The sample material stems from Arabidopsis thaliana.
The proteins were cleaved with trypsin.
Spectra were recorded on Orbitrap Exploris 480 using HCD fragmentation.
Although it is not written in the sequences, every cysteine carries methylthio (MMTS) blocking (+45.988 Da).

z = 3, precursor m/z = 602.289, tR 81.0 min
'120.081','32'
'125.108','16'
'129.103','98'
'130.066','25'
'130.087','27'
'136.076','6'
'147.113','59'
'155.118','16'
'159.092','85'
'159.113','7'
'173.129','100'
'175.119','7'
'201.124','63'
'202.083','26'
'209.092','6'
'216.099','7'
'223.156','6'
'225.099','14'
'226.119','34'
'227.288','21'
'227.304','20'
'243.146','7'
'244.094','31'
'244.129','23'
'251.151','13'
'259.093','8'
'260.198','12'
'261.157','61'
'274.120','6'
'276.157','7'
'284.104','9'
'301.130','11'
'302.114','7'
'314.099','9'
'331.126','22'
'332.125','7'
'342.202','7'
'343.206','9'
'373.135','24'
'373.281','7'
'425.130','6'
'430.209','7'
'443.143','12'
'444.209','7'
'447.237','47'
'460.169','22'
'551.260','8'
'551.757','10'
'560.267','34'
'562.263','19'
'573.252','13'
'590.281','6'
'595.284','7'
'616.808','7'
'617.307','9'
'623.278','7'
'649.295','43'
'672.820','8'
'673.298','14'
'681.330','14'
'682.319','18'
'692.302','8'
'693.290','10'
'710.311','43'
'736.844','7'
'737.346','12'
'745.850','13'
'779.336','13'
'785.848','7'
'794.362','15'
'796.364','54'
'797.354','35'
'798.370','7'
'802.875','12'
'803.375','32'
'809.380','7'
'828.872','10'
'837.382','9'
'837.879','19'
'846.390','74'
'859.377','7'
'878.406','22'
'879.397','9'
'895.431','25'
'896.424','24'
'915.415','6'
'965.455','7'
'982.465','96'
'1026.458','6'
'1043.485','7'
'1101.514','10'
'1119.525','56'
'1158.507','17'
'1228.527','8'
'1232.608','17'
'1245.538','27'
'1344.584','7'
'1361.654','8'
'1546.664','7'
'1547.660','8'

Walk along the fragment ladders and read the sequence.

A neutral mass of 1803.845 Da follows from the precursor at m/z 602.289 with charge 3+.

y ions: C-terminus first, starting mass water plus a proton (19.018):
y1 147.113: +128.095 = K
y2 261.157: +114.044 = N
y3 447.237: +186.080 = W
y4 562.263: +115.026 = D
y5 649.295: +87.032 = S
y6 796.364: +147.069 = F
y7 895.431: +99.067 = V
y8 982.465: +87.034 = S
y9 1119.525: +137.060 = H
y10 1232.608: +113.083 = L/I
y11 1361.654: +129.046 = E
Gap between the last y ion and the whole peptide (MH+): 443.20 = residues left unassigned

In the b series, reading runs from the N-terminus and begins at a proton (1.007):
b2 201.124: +200.117 = a gap that may be L/I + S, or T + V (this step gives no order)
b4 444.209: +243.085 = a gap that may be D + Q, or E + N, or G + W (this step gives no order)
b5 573.252: +129.043 = E

The steps fix <200.117><243.085>ELHSVFSDWNK, where a mass stands for residues that they leave open. L is written for L/I.

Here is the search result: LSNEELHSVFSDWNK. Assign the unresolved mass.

LS weighs 200.116, for the gap of 200.117.
NE weighs 243.086, for the gap of 243.085.
The whole peptide comes to 1803.843 Da, against 1803.845 measured.

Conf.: 0.99
Annotation: 120.081: Imm-F; 129.103: y1-H2O; 130.087: y1-NH3; 147.113: y1; 159.092: Imm-W; 173.129: a2; 201.124: b2; 202.083: internal-SN; 216.099: internal-NE-CO; 223.156: internal-LH-CO; 225.099: internal-HS; 243.146: y2-H2O; 244.094: internal-NE; 244.129: y2-NH3; 251.151: internal-LH; 259.093: internal-EE; 261.157: y2; 274.120: internal-DW-CO; 301.130: internal-WN; 302.114: internal-DW; 331.126: internal-SNE; 373.135: internal-NEE; 430.209: y3-NH3; 444.209: b4; 447.237: y3; 460.169: internal-SNEE; 551.260: y9-H2O^2; 551.757: y9-NH3^2; 560.267: y9^2; 562.263: y4; 573.252: b5; 616.808: y10^2; 617.307: y10^2 M+1; 649.295: y5; 672.820: y11-NH3^2; 681.330: y11^2; 736.844: y12-H2O^2; 737.346: y12-H2O^2 M+1; 745.850: y12^2; 779.336: y6-NH3; 794.362: y13-NH3^2; 796.364: y6; 802.875: y13^2; 837.382: y14-H2O^2; 837.879: y14-NH3^2; 846.390: y14^2; 878.406: y7-NH3; 895.431: y7; 982.465: y8; 1101.514: y9-H2O; 1119.525: y9; 1232.608: y10; 1361.654: y11